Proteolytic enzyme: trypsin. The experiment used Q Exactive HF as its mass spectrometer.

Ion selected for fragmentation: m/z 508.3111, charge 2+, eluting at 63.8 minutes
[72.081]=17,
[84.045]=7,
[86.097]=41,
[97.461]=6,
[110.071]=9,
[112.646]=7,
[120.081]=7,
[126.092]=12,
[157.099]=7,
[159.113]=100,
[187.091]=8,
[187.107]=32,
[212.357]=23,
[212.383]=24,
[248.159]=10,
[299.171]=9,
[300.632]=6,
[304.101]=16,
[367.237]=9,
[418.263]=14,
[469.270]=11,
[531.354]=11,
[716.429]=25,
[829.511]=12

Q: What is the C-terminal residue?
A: It is lysine (K).

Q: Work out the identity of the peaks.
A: 248.159 y2 +TK; 531.354 y4 +K[Acetyl]L; 716.429 y6 +QG; 829.511 y7 +L; 187.107 b2 +SV; 159.113 a2; 299.171 LQG internal; 72.081 Imm-V; 84.045 Imm-Q-NH3; 86.097 Imm-L/I; 126.092 Imm-K(ac)-NH3

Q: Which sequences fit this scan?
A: SVLQGK[Acetyl]LTK, probability 90%; else SVLQGKLTK[Acetyl], probability 5%
The peaks do not settle the modification site.

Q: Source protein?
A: Plasma membrane calcium-transporting ATPase 2 (Atp2b2, Q9R0K7), residues 339 to 347 (other genes whose proteins hold it: 2).

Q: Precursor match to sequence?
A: m/z calculated: 508.3109. Resulting error: +0.3 ppm.

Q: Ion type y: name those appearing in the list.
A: y2, y4, y6 and y7.

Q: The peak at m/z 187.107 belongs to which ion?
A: Peak at m/z 187.107, assigned b2: the first 2 residues (SV), charge 1+.